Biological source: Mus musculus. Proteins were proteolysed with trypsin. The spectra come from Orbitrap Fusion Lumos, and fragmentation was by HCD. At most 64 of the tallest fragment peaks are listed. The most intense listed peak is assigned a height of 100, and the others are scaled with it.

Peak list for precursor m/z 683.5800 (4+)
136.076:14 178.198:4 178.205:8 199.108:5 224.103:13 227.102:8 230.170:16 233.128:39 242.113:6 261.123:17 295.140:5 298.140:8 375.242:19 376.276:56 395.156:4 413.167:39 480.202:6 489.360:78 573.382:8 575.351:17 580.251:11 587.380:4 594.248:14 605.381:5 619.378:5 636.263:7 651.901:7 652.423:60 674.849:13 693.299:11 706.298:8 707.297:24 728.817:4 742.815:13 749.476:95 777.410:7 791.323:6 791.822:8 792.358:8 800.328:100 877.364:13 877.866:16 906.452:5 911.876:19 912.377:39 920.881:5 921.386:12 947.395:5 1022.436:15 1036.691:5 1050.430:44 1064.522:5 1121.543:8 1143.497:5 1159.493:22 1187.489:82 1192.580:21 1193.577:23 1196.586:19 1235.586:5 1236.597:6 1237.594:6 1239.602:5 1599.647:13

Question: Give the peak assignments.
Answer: 376.28 -> y1, 489.36 -> y2, 652.42 -> y3, 749.48 -> y4, 375.24 -> y4^2, 480.20 -> b3, 706.30 -> b5, 921.39 -> b7, 1050.43 -> b8, 1187.49 -> b9, 594.25 -> b9^2, 707.30 -> b11^2, 742.82 -> b12^2, 1599.65 -> b13, 800.33 -> b13^2, 877.36 -> b15^2, 920.88 -> b16^2, 791.32 -> b13-18^2, 791.82 -> b13-17^2, 911.88 -> b16-18^2, 947.40 -> b17-18^2, 1022.44 -> a8, 1159.49 -> a9, 199.11 -> int PE-28, 224.10 -> int PGS-18, 227.10 -> int PE, 233.13 -> int PY-28, 242.11 -> int PGS, 261.12 -> int PY, 298.14 -> int PEA, 413.17 -> int PEAD, 136.08 -> imm. Y, 230.17 -> intact tag, 877.87 -> b15^2 M+1, 912.38 -> b16-18^2 M+1

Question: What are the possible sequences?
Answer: YC[+57.0215]RPESQEHPEADPGSAAPYLK[+229.1629] - 99%

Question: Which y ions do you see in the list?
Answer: y1, y2, y3 and y4.

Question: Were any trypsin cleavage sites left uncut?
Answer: Count: 0.

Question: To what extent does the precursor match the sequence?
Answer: The computed m/z is 683.5800; the error is therefore -0.1 ppm.